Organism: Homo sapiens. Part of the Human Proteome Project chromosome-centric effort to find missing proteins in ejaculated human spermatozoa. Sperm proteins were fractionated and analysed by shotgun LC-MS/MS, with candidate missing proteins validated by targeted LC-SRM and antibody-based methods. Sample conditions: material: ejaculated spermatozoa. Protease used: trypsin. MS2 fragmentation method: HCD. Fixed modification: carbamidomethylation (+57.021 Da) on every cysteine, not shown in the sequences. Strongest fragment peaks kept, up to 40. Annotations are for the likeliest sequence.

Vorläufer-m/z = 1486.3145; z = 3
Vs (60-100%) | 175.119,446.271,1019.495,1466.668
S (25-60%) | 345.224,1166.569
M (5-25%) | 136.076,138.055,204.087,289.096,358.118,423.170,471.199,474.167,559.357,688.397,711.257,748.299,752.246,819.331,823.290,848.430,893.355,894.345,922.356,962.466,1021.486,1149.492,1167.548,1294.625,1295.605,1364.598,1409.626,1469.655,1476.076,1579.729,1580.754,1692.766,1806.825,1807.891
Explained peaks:
- 136.076: imm Y
- 175.119: y1
- 289.096: internal QC
- 345.224: y3
- 423.170: b3
- 446.271: y4
- 474.167: internal PSEC
- 559.357: y5
- 688.397: y6
- 711.257: b5
- 848.430: y7
- 893.355: b7-H2O
- 894.345: b7-NH3
- 962.466: y8
- 1019.495: y9
- 1166.569: y10
- 1294.625: y11
- 1364.598: y24^2
- 1409.626: y12
- 1466.668: y13
- 1579.729: y14
Proposed peptide: YMQCQSIFGPDAMEAPSECYDAVNLIGDQFGNCEITGIR
Confidence: 90%
Formula: C189H286N50O65S5
Calculated mass: 4455.9215 Da
Explained intensity: 69%
Backbone bonds with an ion: 16 of 38
Protein match: Disintegrin and metalloproteinase domain-containing protein 30 (ADAM30, Q9UKF2)
Location: 504-542
Neutral mass: 4455.922 Da
Order taken from the database: Y1-Q3, C4-Q5, S6-A15, P16-L25, G37-I38